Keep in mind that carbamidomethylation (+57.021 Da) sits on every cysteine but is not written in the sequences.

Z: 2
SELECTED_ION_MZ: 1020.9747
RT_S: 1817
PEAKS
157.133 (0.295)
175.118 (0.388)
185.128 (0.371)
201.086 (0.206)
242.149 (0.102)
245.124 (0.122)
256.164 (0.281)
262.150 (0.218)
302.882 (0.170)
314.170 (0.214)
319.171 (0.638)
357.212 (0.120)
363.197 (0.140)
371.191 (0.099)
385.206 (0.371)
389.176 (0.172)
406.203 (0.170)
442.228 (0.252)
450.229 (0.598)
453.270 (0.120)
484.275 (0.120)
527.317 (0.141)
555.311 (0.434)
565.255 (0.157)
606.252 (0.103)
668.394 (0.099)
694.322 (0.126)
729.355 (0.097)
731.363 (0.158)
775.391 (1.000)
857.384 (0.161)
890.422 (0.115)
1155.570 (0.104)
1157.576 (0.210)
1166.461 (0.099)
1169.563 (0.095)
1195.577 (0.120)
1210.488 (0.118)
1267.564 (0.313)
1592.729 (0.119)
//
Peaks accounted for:
175.118 → y1
262.150 → y2
363.197 → y3
450.229 → y4
565.255 → y5
775.391 → y7
1210.488 → y11
185.128 → b2
256.164 → b3
385.206 → b4
555.311 → b6
668.394 → b7
245.124 → y2-NH3
157.133 → a2
357.212 → a4
527.317 → a6
201.086 → int AE
314.170 → int IAE
371.191 → int AELG
Ranking: {"AIAELGIYPAVDPLDSTSR + an iron(III) ion in place of three protons (+52.911 Da) (site open)": 0.90}
Source protein: ATP synthase F(1) complex catalytic subunit beta, mitochondrial (Atp5f1b, P56480) | Residues: 388-406 | Precursor neutral mass: 2039.935 Da

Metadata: Origin (species): Mus musculus. The sample: genotype: wild type; treatment: anti-DBT antibody pull-down. Enzyme used for proteolysis: trypsin. Recorded with HCD fragmentation (instrument: Q Exactive).